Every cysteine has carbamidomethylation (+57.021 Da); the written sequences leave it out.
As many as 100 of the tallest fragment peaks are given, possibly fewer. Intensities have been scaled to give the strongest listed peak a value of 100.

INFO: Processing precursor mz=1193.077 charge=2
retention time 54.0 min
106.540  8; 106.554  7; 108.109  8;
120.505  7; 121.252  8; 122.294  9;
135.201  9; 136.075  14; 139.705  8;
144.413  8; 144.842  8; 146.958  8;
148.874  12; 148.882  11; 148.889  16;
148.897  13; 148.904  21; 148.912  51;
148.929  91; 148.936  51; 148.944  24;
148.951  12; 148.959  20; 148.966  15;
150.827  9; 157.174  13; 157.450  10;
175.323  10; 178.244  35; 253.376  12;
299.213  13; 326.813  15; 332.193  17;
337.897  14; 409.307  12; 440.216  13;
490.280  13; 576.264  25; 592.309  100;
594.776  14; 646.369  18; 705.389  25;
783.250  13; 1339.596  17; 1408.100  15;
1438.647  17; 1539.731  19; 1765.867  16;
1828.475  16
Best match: YGSEALGGIVVMEQDMLPYGQK
Assignment confidence: uncertain
Measured neutral mass: 2384.139 Da
Peak identities: 332.19 -> y3+, 592.31 -> y5+, 705.39 -> y6+, 1339.60 -> y11+, 1438.65 -> y12+, 136.08 -> Imm-Y

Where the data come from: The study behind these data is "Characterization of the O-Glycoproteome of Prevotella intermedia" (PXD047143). The sample was sourced from Prevotella intermedia ATCC 25611 = DSM 20706. Conditions of this sample: strain: ATCC 25611. Cleaved with trypsin. Spectrometer: Orbitrap Fusion Lumos.